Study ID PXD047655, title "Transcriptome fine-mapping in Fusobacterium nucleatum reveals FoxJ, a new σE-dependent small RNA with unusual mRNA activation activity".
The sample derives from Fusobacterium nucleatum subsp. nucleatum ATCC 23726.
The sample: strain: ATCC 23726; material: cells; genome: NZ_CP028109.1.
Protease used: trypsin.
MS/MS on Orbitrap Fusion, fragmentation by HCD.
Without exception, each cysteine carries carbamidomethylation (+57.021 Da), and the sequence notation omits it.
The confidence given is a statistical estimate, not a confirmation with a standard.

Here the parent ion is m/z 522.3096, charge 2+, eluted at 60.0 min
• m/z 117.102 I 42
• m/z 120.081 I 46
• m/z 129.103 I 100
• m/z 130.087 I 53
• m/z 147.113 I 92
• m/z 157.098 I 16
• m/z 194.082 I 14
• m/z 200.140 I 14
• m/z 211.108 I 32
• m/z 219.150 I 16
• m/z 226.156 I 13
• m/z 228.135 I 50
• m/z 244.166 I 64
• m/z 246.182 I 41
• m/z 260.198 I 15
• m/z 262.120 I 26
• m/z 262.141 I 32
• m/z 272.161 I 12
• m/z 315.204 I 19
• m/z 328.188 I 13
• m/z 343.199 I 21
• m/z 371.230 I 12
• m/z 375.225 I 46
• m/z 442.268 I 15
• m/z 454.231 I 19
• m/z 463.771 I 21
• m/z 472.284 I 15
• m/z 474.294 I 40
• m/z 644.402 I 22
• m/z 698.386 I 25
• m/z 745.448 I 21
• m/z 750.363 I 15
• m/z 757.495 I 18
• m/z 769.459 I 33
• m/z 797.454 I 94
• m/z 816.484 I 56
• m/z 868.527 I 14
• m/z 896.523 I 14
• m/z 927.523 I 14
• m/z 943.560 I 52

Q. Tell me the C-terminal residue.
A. K, that is, lysine.

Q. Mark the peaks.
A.
m/z 129.10: y1-H2O
m/z 147.11: y1
m/z 816.48: y8
m/z 130.09: y1-NH3
m/z 228.14: b2
m/z 375.23: y3
m/z 474.29: y4
m/z 262.14: y2
m/z 211.11: b2-NH3
m/z 644.40: y6
m/z 745.45: y7
m/z 343.20: internal-ATGI
m/z 463.77: y9-H2O^2
m/z 200.14: a2
m/z 927.52: y9-NH3
m/z 328.19: internal-VLD
m/z 371.23: internal-TGIV
m/z 272.16: internal-TGI

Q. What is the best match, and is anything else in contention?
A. VQATGIVLDK (secure, 99%)

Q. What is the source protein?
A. Outer membrane autotransporter barrel domain protein (HMPREF0397_0489, D5RBA4), residues 3483 to 3492.

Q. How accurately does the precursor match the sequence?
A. Theoretical m/z 522.3084; mass error +2.3 ppm.

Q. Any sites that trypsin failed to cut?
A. None present.

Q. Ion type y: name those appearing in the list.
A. y1, y2, y3, y4, y6, y7 and y8.